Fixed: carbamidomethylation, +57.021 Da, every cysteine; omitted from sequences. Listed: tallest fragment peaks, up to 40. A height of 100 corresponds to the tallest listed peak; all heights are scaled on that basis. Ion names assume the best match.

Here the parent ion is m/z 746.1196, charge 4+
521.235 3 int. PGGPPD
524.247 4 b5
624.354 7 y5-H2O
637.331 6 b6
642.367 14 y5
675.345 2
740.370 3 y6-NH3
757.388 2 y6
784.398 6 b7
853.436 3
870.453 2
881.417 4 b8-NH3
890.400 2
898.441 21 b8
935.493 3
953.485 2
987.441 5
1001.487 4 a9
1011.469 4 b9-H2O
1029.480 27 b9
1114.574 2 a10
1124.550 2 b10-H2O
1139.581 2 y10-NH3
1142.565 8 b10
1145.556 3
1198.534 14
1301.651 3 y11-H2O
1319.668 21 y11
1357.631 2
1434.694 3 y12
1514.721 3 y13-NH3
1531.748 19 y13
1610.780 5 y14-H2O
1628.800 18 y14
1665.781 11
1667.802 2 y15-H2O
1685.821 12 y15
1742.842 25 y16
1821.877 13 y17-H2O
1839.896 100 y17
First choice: GTN[Deamidated]HLLFNMLPGGPPDYNTALDVPRDR
Probability correct: 0.90
Monoisotopic mass: 2980.4501 Da; Mass error: -0.3 ppm; Explained intensity: 87%; Organism: Homo sapiens; Precursor neutral mass: 2980.449 Da; Stretches of unproven order: G1-L5, Y17-L21, V23-R27

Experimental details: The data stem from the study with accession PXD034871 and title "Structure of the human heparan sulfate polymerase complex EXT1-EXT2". The sample was prepared from Homo sapiens. Sample conditions: strain: FreeStyle 293-F; material: purified recombinant protein complex (EXT1-EXT2); genotype: co-expression of N-terminally truncated EXT1 and EXT2 (His-tagged, secreted); extract: in-gel trypsin digest. The digesting enzyme was trypsin. Instrument | Q Exactive.